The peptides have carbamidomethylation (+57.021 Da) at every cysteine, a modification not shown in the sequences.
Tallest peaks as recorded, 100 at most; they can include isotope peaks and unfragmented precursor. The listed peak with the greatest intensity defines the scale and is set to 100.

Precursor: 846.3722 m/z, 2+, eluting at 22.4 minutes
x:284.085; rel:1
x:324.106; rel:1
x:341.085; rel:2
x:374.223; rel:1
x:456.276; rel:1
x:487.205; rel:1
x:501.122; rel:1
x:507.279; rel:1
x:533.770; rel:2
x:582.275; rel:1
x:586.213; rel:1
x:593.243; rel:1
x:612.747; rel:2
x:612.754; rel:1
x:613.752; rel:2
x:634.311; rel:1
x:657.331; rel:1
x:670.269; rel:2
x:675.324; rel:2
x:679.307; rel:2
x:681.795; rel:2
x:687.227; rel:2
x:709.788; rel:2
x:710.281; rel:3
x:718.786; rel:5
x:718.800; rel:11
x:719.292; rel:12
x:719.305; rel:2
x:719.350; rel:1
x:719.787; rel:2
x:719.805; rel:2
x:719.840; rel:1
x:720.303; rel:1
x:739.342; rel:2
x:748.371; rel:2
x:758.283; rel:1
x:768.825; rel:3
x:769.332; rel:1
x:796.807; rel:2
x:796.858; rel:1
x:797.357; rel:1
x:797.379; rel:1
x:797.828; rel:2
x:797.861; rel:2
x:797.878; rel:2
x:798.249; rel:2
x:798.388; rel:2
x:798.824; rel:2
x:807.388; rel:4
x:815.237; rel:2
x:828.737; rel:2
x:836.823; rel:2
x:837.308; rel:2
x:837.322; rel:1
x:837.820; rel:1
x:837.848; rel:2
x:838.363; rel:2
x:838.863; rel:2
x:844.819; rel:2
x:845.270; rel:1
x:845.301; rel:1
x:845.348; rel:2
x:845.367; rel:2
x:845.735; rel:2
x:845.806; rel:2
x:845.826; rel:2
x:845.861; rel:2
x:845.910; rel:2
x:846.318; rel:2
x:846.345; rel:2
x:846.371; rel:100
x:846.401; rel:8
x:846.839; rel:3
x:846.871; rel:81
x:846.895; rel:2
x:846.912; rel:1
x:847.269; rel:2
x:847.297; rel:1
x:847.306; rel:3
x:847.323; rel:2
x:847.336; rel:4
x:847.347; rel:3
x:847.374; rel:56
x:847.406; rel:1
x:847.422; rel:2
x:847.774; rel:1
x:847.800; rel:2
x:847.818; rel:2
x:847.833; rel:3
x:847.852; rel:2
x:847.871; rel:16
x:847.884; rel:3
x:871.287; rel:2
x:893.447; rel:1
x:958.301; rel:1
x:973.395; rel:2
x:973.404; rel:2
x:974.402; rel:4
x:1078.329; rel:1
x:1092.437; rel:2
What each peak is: [(846.371, "precursor^2"), (846.871, "precursor^2 M+1"), (718.786, "y12^2"), (710.281, "y12-NH3^2"), (797.878, "precursor-H3PO4^2 M+1"), (973.395, "y8"), (709.788, "y12-H2O^2"), (670.269, "y11^2"), (719.350, "b7"), (487.205, "y8^2"), (612.754, "y10^2"), (797.379, "precursor-H3PO4^2")]
Likeliest peptide: GVVPDNHPY(+79.97)CVGAAR (firm)
Formula: C69H107N22O24PS
Calculated mass: 1690.7287 Da
Matched intensity: 44%
Backbone bonds with an ion: 4 of 14
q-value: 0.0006
Source protein: 2-hydroxyacyl-CoA lyase 1 (HACL1, Q9UJ83)
Residues: 252-266
Observed mass: 1690.730 Da

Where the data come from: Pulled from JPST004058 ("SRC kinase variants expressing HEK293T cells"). The origin of the sample is Homo sapiens. Sample conditions: strain: HEK293T; material: cell lysate; extract: TiO2 phosphopeptide enrichment. The protein sample was treated with trypsin for digestion.